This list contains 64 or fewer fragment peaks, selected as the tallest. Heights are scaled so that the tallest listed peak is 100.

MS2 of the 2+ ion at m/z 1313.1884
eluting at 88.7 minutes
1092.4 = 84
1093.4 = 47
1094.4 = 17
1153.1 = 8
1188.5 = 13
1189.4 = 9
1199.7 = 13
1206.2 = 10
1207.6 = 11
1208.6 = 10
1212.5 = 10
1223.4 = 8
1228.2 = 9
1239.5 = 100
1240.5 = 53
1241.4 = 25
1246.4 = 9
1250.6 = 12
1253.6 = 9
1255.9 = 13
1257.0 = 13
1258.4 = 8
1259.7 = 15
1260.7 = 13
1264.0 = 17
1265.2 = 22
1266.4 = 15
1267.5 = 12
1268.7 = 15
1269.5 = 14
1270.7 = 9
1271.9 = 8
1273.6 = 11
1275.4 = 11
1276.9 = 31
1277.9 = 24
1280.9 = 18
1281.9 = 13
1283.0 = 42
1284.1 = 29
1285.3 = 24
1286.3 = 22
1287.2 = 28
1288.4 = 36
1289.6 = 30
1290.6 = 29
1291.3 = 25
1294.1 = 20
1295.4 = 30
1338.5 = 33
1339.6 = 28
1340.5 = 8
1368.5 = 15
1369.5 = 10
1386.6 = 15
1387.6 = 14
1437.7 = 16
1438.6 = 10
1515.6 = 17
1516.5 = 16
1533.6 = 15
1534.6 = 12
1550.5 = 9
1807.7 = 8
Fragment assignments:
1092.4	y10
1093.4	y10 isotope
1188.5	b12
1189.4	b12 isotope
1239.5	y11
1240.5	y11 isotope
1338.5	y12
1339.6	y12 isotope
1386.6	b14
1387.6	b14 isotope
1437.7	y13
1438.6	y13 isotope
1533.6	b15 or y14-NH3
Putative peptide: LIAEAASYGAQLVVFPEAFVGGYPR 0.90
Modified residues: none
Calculated mass: 2624.3639 Da
Precursor error: -0.6 ppm
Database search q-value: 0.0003
Precursor neutral mass: 2624.362 Da

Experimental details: The proteins were cleaved with trypsin. Dissociation method: CID. The fragment scans are low resolution (about ±0.5 m/z).